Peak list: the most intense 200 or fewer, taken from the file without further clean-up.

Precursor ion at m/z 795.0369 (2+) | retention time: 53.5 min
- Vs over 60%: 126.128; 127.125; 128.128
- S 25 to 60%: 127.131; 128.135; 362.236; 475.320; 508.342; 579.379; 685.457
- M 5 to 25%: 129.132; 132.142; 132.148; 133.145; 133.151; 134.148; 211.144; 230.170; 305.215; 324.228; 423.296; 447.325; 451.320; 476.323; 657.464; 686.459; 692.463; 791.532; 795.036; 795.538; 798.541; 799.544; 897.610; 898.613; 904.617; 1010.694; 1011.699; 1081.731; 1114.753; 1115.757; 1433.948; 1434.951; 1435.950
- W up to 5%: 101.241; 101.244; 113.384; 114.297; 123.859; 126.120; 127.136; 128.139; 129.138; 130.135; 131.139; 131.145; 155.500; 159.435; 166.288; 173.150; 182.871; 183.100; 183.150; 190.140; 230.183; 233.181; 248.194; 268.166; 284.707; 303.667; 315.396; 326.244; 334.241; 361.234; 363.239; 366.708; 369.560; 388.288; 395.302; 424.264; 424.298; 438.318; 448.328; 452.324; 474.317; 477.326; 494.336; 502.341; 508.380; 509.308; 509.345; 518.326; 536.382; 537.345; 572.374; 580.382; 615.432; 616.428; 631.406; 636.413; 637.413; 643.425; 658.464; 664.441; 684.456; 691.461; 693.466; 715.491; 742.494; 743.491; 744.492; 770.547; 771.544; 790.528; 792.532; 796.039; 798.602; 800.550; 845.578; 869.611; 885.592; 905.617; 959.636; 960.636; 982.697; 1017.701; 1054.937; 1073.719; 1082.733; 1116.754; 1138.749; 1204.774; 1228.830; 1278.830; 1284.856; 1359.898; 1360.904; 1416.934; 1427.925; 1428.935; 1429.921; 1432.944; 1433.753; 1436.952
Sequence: [+304.2071]-GLPLIVLAGK[+304.2071] 99%
Mods: a TMTpro tag on the N-terminus and a TMTpro tag on K10 | Elemental formula: C63[13C]14H135N13[15N]4O17 | Theoretical neutral mass: 1588.0573 Da | Error: +1.2 ppm | Explained intensity: 85% | Cleavages seen: 9 of 9 | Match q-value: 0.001 | Protein: Cytoplasmic aconitate hydratase (ACO1, P21399) | Termini: one end was not made by the enzyme
Interpreted peaks: 127.125 = reporter | 128.128 = reporter | 126.128 = reporter | 475.320 = b2+ | 127.131 = reporter | 128.135 = reporter | 362.236 = b1+ | 508.342 = y2+ | 579.379 = y3+ | 685.457 = b4+ | 798.541 = b5+ | 129.132 = reporter | 897.610 = b6+ | 795.036 = p++ | 791.532 = y5+ | 692.463 = y4+ | 1114.753 = y8+ | 447.325 = a2+ | 133.145 = reporter | 134.148 = reporter | 132.142 = reporter | 451.320 = y1+ | 795.538 = p++ isotope | 1115.757 = y8+ isotope | 1010.694 = b7+ | 133.151 = reporter | 324.228 = int. LPL | 904.617 = y6+ | 211.144 = int. LP | 799.544 = b5+ isotope | 132.148 = reporter | 476.323 = b2+ isotope | 423.296 = int. PLIV | 686.459 = b4+ isotope | 898.613 = b6+ isotope | 657.464 = a4+ | 305.215 = intact tag | 1011.699 = b7+ isotope | 1081.731 = b8+ | 770.547 = a5+ | 509.345 = y2+ isotope | 131.145 = reporter | 693.466 = y4+ isotope | 792.532 = y5+ isotope | 580.382 = y3+ isotope | 1082.733 = b8+ isotope | 448.328 = a2+ isotope | 183.150 = int. LP-CO | 572.374 = b3+ | 905.617 = y6+ isotope | 129.138 = reporter | 536.382 = int. PLIVL | 363.239 = b1+ isotope | 796.039 = p++ 2nd isotope | 127.136 = reporter | 130.135 = reporter | 334.241 = a1+ | 1017.701 = y7+ | 1138.749 = b9+ | 982.697 = a7+ | 452.324 = y1+ isotope | 424.298 = int. PLIV isotope | 131.139 = reporter | 126.120 = reporter | 1116.754 = y8+ 2nd isotope | 869.611 = a6+ | 658.464 = a4+ isotope | 128.139 = reporter | 800.550 = b5+ 2nd isotope | 326.244 = int. LIV | 771.544 = a5+ isotope | 477.326 = b2+ 2nd isotope

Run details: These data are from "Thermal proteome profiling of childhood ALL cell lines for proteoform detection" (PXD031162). Sample from Homo sapiens. Proteolytic enzyme: trypsin. The instrument in this experiment was Q Exactive HF; ions were fragmented by HCD.